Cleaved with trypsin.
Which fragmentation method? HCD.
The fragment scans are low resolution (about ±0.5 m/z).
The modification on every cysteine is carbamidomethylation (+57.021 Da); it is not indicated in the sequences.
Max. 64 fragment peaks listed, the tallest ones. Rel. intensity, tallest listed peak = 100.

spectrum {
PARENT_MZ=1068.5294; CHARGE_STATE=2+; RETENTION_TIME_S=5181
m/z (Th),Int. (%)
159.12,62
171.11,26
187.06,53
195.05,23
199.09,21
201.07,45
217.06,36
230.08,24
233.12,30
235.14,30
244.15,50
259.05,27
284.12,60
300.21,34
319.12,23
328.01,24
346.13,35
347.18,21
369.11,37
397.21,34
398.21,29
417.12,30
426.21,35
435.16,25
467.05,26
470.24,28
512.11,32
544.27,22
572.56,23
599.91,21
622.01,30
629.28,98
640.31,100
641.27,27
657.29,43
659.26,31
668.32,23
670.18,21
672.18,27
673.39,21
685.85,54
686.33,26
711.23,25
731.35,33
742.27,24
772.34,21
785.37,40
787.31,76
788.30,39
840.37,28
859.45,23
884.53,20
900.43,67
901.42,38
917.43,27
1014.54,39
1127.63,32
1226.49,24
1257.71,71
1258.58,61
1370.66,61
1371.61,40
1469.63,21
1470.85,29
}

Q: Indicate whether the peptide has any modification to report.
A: No modification to report.

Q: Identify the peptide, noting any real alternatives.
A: KDPEGLFLQDNIVAEFSVD (confident)

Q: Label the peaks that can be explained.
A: y(2) (233.12); b(2) (244.15); y(4) (467.05); b(4) (470.24); b(11)^2+ (629.28); b(6) (640.31); b(6) isotope (641.27); b(12)^2+ (685.85); b(7) (787.31); b(7) isotope (788.30); b(8) (900.43); b(8) isotope (901.42); b(11) (1257.71); b(11) isotope (1258.58); b(12) (1370.66); b(12) isotope (1371.61); b(13) (1469.63)